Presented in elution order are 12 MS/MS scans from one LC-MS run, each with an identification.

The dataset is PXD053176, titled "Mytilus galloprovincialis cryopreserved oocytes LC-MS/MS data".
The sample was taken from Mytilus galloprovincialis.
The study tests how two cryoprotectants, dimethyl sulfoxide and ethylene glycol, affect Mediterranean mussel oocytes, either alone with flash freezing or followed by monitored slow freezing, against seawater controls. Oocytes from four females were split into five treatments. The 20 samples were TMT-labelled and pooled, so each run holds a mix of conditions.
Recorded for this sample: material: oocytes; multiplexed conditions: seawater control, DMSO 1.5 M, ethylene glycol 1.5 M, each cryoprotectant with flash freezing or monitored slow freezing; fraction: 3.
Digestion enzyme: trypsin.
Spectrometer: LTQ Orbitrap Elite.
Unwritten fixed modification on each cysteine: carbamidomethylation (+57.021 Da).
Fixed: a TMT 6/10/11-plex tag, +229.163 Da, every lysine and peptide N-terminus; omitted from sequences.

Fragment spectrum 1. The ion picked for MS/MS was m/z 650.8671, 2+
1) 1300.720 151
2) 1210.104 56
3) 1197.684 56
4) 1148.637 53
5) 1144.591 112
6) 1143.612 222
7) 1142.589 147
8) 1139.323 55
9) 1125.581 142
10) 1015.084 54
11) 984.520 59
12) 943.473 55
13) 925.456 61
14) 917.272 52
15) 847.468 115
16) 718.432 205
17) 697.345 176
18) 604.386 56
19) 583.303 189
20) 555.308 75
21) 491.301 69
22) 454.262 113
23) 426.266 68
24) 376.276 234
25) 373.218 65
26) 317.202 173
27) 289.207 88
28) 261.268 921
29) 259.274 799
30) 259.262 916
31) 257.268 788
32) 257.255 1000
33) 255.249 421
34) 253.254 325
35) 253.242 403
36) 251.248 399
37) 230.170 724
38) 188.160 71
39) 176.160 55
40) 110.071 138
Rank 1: SHENIDK
Conf.: 99%
Peak assignments: 376.276 -> y1, 491.301 -> y2, 604.386 -> y3, 718.432 -> y4, 847.468 -> y5, 984.520 -> y6, 317.202 -> b1, 454.262 -> b2, 583.303 -> b3, 697.345 -> b4, 925.456 -> b6, 289.207 -> a1, 426.266 -> a2, 555.308 -> a3, 1300.720 -> precursor, 110.071 -> imm. H, 230.170 -> tag ion

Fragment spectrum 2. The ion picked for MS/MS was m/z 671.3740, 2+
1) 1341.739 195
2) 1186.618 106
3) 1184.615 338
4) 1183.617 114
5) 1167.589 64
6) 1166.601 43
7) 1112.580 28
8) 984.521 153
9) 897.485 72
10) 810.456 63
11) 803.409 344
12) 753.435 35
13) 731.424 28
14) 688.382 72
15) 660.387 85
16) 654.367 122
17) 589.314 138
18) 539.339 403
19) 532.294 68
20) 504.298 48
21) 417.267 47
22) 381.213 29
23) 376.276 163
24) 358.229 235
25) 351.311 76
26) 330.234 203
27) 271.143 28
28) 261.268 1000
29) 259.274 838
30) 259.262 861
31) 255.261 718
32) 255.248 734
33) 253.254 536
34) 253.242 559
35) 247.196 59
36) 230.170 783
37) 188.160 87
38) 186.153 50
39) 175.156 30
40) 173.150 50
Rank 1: QSSGVDYK
Conf.: 99%
Peak assignments: 376.276 -> y1, 539.339 -> y2, 654.367 -> y3, 753.435 -> y4, 810.456 -> y5, 897.485 -> y6, 984.521 -> y7, 358.229 -> b1, 532.294 -> b3, 589.314 -> b4, 688.382 -> b5, 803.409 -> b6, 330.234 -> a1, 417.267 -> a2, 504.298 -> a3, 660.387 -> a5, 1341.739 -> precursor, 230.170 -> tag ion

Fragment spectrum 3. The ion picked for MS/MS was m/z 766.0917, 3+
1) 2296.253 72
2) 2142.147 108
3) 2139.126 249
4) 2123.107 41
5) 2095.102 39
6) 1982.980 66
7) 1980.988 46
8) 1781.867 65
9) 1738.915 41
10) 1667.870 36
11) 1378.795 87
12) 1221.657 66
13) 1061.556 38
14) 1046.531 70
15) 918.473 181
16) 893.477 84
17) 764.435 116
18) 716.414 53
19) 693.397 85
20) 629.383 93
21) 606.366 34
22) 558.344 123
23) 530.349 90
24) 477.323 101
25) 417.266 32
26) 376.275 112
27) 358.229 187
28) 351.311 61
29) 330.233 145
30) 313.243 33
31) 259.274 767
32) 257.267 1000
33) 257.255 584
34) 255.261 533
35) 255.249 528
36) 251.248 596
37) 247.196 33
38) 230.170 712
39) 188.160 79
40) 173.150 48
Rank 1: QSIASSDQKEASETK
Conf.: 99%
Peak assignments: 376.275 -> y1, 477.323 -> y2, 606.366 -> y3, 693.397 -> y4, 764.435 -> y5, 893.477 -> y6, 1378.795 -> y8, 1667.870 -> y11, 1738.915 -> y12, 358.229 -> b1, 558.344 -> b3, 629.383 -> b4, 716.414 -> b5, 918.473 -> b7, 1046.531 -> b8, 330.233 -> a1, 417.266 -> a2, 530.349 -> a3, 2296.253 -> precursor, 230.170 -> tag ion

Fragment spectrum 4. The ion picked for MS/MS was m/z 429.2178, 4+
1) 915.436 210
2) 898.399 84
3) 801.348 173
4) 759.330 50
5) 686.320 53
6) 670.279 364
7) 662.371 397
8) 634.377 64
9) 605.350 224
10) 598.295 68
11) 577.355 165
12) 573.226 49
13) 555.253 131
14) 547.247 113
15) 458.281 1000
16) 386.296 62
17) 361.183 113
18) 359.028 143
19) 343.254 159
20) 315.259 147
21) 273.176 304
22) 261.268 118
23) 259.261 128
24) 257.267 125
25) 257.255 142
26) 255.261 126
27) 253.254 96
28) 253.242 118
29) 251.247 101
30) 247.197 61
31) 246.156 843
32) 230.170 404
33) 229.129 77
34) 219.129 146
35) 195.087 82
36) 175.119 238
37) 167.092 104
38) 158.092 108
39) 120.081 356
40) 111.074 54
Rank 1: IDFGHPDRADDAR
Conf.: 99%
Peak assignments: 175.119 -> y1, 246.156 -> y2, 361.183 -> y3, 547.247 -> y5, 915.436 -> y8, 555.253 -> y10++, 343.254 -> b1, 458.281 -> b2, 605.350 -> b3, 662.371 -> b4, 158.092 -> y1-NH3, 229.129 -> y2-NH3, 686.320 -> y6-NH3, 801.348 -> y7-NH3, 898.399 -> y8-NH3, 315.259 -> a1, 577.355 -> a3, 634.377 -> a4, 167.092 -> internal GH-CO, 195.087 -> internal GH, 670.279 -> internal PDRADD, 120.081 -> imm. F, 230.170 -> tag ion

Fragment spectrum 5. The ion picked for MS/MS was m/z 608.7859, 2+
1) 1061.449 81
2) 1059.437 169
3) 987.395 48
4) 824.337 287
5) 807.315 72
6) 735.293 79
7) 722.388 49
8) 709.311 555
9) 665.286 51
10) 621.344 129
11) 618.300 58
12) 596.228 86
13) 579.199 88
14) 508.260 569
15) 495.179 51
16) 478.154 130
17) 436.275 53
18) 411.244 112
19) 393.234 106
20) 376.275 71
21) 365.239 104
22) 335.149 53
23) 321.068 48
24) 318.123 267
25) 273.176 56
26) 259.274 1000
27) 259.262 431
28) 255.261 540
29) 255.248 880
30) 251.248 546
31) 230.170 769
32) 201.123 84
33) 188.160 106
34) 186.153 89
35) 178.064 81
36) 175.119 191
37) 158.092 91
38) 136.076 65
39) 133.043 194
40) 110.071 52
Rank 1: YDITCCR
Conf.: 99%
Peak assignments: 175.119 -> y1, 335.149 -> y2, 495.179 -> y3, 596.228 -> y4, 709.311 -> y5, 824.337 -> y6, 393.234 -> b1, 508.260 -> b2, 621.344 -> b3, 722.388 -> b4, 158.092 -> y1-NH3, 318.123 -> y2-NH3, 478.154 -> y3-NH3, 579.199 -> y4-NH3, 807.315 -> y6-NH3, 365.239 -> a1, 133.043 -> imm. C(cam), 136.076 -> imm. Y, 230.170 -> tag ion

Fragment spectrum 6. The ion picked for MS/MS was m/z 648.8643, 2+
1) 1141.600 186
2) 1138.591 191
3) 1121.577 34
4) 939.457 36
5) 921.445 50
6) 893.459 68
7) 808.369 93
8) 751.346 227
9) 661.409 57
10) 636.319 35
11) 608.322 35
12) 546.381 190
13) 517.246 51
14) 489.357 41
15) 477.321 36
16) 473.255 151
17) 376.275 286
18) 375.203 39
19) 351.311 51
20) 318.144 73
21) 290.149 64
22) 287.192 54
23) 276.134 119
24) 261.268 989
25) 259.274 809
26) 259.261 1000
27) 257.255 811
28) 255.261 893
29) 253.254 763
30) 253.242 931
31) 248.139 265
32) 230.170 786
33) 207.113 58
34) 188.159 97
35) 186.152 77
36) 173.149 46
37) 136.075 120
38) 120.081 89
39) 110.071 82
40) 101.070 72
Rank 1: GGEYDGLK
Conf.: 90%
Peak assignments: 376.275 -> y1, 489.357 -> y2, 546.381 -> y3, 661.409 -> y4, 287.192 -> b1, 473.255 -> b3, 636.319 -> b4, 751.346 -> b5, 808.369 -> b6, 921.445 -> b7, 608.322 -> a4, 893.459 -> a7, 136.075 -> imm. Y, 230.170 -> tag ion

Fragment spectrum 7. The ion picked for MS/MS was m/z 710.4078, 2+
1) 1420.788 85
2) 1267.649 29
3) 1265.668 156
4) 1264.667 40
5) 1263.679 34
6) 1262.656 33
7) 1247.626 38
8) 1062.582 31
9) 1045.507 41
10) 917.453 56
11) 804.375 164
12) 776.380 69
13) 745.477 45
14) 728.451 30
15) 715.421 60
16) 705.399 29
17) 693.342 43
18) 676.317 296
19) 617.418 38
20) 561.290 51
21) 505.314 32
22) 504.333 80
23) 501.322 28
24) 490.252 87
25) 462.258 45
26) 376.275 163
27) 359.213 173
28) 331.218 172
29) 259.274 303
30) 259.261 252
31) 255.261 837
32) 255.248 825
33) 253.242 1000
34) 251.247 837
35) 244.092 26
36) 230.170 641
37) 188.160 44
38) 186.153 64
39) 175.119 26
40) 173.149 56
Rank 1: TIGVDAEEK
Conf.: 90%
Peak assignments: 376.275 -> y1, 505.314 -> y2, 705.399 -> y4, 331.218 -> b1, 501.322 -> b3, 715.421 -> b5, 230.170 -> tag ion

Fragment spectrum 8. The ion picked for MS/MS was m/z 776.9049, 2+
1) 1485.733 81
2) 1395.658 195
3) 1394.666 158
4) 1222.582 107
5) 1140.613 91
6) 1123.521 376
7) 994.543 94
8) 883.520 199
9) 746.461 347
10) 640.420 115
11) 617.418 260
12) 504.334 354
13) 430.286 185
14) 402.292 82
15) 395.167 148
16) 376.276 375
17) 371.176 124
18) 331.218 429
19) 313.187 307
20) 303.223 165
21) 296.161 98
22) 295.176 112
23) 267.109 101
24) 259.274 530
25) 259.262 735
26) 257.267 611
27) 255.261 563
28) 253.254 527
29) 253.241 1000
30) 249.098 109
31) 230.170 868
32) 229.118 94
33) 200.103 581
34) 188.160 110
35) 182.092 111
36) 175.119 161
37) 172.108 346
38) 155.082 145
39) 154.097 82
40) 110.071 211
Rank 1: TVPLCSAQYER
Conf.: 90%
Peak assignments: 175.119 -> y1, 1123.521 -> y9, 1222.582 -> y10, 331.218 -> b1, 430.286 -> b2, 640.420 -> b4, 303.223 -> a1, 402.292 -> a2, 230.170 -> tag ion

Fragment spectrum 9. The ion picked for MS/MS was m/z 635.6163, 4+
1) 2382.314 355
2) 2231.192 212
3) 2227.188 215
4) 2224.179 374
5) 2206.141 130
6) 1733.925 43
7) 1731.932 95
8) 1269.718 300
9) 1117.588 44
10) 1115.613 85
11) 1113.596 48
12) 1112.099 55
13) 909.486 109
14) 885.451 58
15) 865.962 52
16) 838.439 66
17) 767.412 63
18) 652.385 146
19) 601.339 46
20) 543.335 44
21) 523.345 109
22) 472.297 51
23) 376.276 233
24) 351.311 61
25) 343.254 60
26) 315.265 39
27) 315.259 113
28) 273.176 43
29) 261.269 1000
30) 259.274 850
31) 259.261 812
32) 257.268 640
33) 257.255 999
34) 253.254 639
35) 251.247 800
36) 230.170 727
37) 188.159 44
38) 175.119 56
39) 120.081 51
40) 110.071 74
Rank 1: IEEEKGKEAADEFK
Conf.: 90%
Peak assignments: 376.276 -> y1, 523.345 -> y2, 652.385 -> y3, 767.412 -> y4, 909.486 -> y6, 343.254 -> b1, 472.297 -> b2, 601.339 -> b3, 315.259 -> a1, 120.081 -> imm. F, 230.170 -> tag ion

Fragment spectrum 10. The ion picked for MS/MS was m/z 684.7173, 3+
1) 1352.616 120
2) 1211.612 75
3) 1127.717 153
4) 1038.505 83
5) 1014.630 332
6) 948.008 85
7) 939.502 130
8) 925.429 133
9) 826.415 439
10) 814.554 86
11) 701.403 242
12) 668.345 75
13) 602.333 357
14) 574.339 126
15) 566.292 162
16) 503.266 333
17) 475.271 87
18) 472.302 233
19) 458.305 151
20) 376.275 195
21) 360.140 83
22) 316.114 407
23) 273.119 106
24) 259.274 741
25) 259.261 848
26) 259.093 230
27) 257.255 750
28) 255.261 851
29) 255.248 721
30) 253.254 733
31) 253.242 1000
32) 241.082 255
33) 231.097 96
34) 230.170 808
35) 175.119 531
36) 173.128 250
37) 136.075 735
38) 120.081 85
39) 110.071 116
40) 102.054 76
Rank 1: KINEAITEEYLDR
Conf.: 99%
Peak assignments: 175.119 -> y1, 566.292 -> y4, 925.429 -> y7, 1038.505 -> y8, 1352.616 -> y11, 814.554 -> b3, 472.302 -> b4++, 1014.630 -> b5, 1127.717 -> b6, 939.502 -> b12++, 273.119 -> y2-NH3, 360.140 -> internal TEE, 102.054 -> imm. E, 136.075 -> imm. Y, 230.170 -> tag ion

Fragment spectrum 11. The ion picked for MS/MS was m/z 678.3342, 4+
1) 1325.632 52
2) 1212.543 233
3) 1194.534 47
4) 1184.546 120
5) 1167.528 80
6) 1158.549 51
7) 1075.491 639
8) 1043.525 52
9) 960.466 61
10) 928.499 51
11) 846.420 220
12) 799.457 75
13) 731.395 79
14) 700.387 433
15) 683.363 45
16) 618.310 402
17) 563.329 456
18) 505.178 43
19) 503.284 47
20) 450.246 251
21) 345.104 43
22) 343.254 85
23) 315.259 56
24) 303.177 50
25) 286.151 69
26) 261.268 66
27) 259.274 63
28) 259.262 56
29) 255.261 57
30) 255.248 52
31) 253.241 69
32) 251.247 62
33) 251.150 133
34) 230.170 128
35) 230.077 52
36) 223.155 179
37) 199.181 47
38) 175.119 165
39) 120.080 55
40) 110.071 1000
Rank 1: ICDLDNDHLLNDDEVHLFQR
Conf.: 99%
Peak assignments: 175.119 -> y1, 303.177 -> y2, 450.246 -> y3, 563.329 -> y4, 700.387 -> y5, 799.457 -> y6, 928.499 -> y7, 1043.525 -> y8, 1158.549 -> y9, 343.254 -> b1, 503.284 -> b2, 618.310 -> b3, 731.395 -> b4, 846.420 -> b5, 960.466 -> b6, 1075.491 -> b7, 1212.543 -> b8, 1325.632 -> b9, 286.151 -> y2-NH3, 683.363 -> y5-NH3, 1194.534 -> b8-H2O, 315.259 -> a1, 223.155 -> internal HL-CO, 230.077 -> internal DN, 251.150 -> internal HL, 345.104 -> internal DND, 110.071 -> imm. H, 120.080 -> imm. F, 230.170 -> tag ion

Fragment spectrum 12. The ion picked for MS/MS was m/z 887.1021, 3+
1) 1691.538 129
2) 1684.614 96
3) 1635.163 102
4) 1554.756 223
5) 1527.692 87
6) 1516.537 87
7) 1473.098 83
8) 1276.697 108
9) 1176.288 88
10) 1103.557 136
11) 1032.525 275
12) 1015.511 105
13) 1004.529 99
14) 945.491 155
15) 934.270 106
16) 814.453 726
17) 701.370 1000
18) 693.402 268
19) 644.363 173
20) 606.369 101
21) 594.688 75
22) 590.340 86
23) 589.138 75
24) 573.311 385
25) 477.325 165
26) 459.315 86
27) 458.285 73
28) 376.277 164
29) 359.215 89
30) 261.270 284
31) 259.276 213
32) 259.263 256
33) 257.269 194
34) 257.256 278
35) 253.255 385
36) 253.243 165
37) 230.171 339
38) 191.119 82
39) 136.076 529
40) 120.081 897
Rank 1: EVDQLMSAFENENTESETK
Conf.: 99%
Peak assignments: 376.277 -> y1, 477.325 -> y2, 606.369 -> y3, 693.402 -> y4, 359.215 -> b1, 458.285 -> b2, 573.311 -> b3, 701.370 -> b4, 814.453 -> b5, 945.491 -> b6, 1032.525 -> b7, 1103.557 -> b8, 459.315 -> y2-H2O, 1004.529 -> a7, 120.081 -> imm. F, 230.171 -> tag ion